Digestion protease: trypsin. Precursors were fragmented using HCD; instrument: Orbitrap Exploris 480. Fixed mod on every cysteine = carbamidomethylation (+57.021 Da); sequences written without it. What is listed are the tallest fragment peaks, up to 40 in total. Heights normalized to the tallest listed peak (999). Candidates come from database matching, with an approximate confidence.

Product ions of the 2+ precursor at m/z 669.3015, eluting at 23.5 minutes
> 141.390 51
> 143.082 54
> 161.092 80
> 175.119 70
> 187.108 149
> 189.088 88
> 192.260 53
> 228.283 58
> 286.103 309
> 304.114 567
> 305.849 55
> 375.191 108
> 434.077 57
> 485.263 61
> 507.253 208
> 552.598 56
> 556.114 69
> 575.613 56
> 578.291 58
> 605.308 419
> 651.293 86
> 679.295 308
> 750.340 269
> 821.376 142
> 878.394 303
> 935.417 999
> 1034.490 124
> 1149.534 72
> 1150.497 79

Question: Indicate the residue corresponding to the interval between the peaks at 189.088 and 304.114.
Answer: The gap equals 115.026 and corresponds to aspartate (D), which has a residue mass of 115.027.

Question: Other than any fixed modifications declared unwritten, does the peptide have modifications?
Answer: No.

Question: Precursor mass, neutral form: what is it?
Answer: Multiplying (m/z − 1.00728) by 2 gives a neutral mass of 1336.588 Da.

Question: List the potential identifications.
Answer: TSDVGGAAGDASSSR, 0.99

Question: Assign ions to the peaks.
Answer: int AA 143.082; a_2 161.092; y_1 175.119; b_2 189.088; b_3-H2O 286.103; b_3 304.114; y_5 507.253; y_7 679.295; y_8 750.340; y_9 821.376; y_10 878.394; y_11 935.417; y_12 1034.490

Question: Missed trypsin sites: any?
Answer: Missed sites: 0.